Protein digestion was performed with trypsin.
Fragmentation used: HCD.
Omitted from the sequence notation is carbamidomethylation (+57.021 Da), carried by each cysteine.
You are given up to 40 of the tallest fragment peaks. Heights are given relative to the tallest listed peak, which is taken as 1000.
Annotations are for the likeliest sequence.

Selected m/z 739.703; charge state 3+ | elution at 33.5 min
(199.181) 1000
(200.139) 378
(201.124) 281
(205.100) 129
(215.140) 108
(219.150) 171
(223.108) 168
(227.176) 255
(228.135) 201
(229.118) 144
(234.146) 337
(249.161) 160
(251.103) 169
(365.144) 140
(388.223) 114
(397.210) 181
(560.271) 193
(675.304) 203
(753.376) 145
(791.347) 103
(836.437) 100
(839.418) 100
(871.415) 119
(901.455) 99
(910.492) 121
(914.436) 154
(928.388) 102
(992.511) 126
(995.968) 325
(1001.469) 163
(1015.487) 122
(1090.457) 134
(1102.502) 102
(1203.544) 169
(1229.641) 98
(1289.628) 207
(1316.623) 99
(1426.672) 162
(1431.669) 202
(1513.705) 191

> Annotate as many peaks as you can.
234.15 y2; 397.21 y3; 560.27 y4; 675.30 y5; 901.46 y7; 1289.63 y10; 1426.67 y11; 1513.71 y12; 914.44 y15(2+); 995.97 y16(2+); 227.18 b2; 1203.54 b10; 1316.62 b11; 910.49 b8-H2O; 199.18 a2; 200.14 int(NI-CO); 201.12 int(IS); 223.11 int(YS-CO); 228.14 int(NI); 229.12 int(DL); 251.10 int(YS); 365.14 int(YSN)

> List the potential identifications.
  IIYSNISHCDLLIDYYSK	99%

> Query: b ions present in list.
b2, b10 and b11.

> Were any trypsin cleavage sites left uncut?
No, none.